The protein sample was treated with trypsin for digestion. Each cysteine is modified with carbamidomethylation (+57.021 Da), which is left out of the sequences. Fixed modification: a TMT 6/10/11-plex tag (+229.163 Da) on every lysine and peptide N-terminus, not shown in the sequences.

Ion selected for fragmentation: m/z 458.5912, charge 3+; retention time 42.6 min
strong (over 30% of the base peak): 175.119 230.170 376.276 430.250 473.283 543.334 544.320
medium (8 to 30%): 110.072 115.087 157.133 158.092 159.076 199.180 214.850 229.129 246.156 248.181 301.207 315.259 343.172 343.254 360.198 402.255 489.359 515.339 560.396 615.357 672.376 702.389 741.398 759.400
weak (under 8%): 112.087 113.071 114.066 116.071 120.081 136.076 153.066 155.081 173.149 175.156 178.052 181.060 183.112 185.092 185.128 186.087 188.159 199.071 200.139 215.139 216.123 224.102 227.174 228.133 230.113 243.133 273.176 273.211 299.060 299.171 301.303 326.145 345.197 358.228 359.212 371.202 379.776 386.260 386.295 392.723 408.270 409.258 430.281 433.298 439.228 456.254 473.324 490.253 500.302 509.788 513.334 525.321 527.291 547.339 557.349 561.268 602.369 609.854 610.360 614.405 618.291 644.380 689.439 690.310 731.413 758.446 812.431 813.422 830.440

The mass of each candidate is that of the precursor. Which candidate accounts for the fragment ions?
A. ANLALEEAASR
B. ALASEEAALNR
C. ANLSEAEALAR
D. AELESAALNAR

Choice D, AELESAALNAR.

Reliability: confident
Peak assignments:
y(1) 175.119
y(2) 246.156
y(3) 360.198
y(4) 473.283
y(5) 544.320
y(6) 615.357
y(7) 702.389
b(1) 301.207
b(2) 430.250
b(3) 543.334
b(4) 672.376
b(6) 830.440
y(1)-NH3 158.092
y(2)-NH3 229.129
y(3)-NH3 343.172
y(4)-NH3 456.254
y(5)-NH3 527.291
y(8)-H2O 813.422
b(3)-H2O 525.321
b(5)-H2O 741.398
b(6)-H2O 812.431
a(1) 273.211
a(2) 402.255
a(3) 515.339
a(4) 644.380
internal-AL-CO 157.133
internal-SA 159.076
internal-AL 185.128
internal-NA 186.087
internal-LN-CO 200.139
internal-EL-CO 215.139
internal-LN 228.133
internal-SAA 230.113
internal-EL 243.133
internal-ALN 299.171
immonium R-NH3 112.087
intact tag 230.170